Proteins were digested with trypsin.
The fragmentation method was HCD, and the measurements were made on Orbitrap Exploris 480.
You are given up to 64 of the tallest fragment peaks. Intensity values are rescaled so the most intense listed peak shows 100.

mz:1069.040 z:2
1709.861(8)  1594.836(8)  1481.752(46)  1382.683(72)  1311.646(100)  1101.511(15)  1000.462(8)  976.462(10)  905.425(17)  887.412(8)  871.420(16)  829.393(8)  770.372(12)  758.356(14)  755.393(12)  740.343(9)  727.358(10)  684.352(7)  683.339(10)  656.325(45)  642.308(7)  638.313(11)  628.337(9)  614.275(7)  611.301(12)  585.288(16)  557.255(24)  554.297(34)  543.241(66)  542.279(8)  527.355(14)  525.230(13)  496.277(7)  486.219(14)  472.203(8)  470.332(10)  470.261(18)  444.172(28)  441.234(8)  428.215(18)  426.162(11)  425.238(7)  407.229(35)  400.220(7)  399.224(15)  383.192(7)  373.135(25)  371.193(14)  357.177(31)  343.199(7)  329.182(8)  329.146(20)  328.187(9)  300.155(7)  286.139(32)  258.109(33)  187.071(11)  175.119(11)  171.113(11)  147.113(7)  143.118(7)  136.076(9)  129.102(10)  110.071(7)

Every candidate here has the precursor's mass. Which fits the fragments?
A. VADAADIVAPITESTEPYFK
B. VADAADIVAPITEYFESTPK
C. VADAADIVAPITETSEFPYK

Best fit: C

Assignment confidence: firm, 99%
What each peak is: y1 at 147.113, y3 at 407.229, y4 at 554.297, y5 at 683.339, y6 at 770.372, y7 at 871.420, y8 at 1000.462, y9 at 1101.511, y11 at 1311.646, y12 at 1382.683, y13 at 1481.752, y14 at 1594.836, y15 at 1709.861, b2 at 171.113, b3 at 286.139, b4 at 357.177, b5 at 428.215, b6 at 543.241, b7 at 656.325, b8 at 755.393, y1-H2O at 129.102, b6-H2O at 525.230, b7-H2O at 638.313, a2 at 143.118, a4 at 329.182, a5 at 400.220, int AD at 187.071, int ADA at 258.109, int ADI at 300.155, int DIV at 328.187, int ADAA at 329.146, int AADI at 371.193, int DAAD at 373.135, int ADIV at 399.224, int PITE at 441.234, int PITET at 542.279, imm. Y at 136.076